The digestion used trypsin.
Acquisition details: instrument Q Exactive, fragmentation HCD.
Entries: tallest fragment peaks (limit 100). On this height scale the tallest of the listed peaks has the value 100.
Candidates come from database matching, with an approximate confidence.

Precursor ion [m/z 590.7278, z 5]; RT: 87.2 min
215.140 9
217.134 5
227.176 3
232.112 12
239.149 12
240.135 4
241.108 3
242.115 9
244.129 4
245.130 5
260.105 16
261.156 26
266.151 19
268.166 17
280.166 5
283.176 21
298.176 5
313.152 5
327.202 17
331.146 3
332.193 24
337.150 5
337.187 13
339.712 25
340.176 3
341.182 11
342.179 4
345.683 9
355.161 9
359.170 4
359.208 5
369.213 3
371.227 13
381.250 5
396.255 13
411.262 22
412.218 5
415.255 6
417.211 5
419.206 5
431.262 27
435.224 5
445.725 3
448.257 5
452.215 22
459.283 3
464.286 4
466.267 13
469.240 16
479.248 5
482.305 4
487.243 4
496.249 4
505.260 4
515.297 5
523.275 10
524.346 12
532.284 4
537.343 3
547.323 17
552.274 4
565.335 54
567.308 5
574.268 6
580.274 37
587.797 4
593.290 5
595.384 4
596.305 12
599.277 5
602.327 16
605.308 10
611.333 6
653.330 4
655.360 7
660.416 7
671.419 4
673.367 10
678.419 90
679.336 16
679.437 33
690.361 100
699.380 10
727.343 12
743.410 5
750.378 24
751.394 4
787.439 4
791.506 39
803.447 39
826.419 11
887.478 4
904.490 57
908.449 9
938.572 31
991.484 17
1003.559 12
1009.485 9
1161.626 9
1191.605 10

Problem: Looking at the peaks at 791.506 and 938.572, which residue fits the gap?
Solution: That is a gap of 147.066, so it matches phenylalanine (F) (residue mass 147.068).

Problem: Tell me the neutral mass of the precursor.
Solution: The m/z less the proton mass (1.00728), all multiplied by 5, is 2948.603 Da.

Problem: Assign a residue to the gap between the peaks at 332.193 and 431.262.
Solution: The residue matching the gap of 99.069 is valine (V), residue mass 99.068.

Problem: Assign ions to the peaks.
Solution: 261.16: y2, 332.19: y3, 431.26: y4, 690.36: y6, 345.68: y6^2+, 803.45: y7, 904.49: y8, 1003.56: y9, 1161.63: y11, 268.17: b3, 466.27: b5, 565.34: b6, 678.42: b7, 791.51: b8, 938.57: b9, 244.13: y2-NH3, 574.27: y5-NH3, 448.26: b5-H2O, 547.32: b6-H2O, 537.34: a6, 215.14: int. TI, 217.13: int. FP-CO, 227.18: int. LI, 232.11: int. VC[+57.0215]-CO, 240.14: int. PAA, 245.13: int. FP, 260.11: int. VC[+57.0215], 266.15: int. PPA, 280.17: int. PTV-H2O, 298.18: int. PTV, 331.15: int. C[+57.0215]VA, 337.19: int. PPAA, 342.18: int. FPP, 355.16: int. PAAD, 369.21: int. VAPT, 411.26: int. PTVL, 415.26: int. TVTI, 452.22: int. PPAAD, 524.35: int. PTVLI, 580.27: int. PPAADQ

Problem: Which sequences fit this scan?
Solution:
1. PVAPTVLIFPPAADQVATGTVTIVC[+57.0215]VANK	99%

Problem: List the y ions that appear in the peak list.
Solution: y2, y3, y4, y6, y7, y8, y9 and y11.

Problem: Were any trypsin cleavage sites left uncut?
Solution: None were missed.

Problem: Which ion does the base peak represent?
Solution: The peak at m/z 690.361 is y6: the last 6 residues (VCVANK), charge 1+.

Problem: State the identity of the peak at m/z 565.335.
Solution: The ion at m/z 565.335 is b6, corresponding to the first 6 residues (PVAPTV), charge 1+.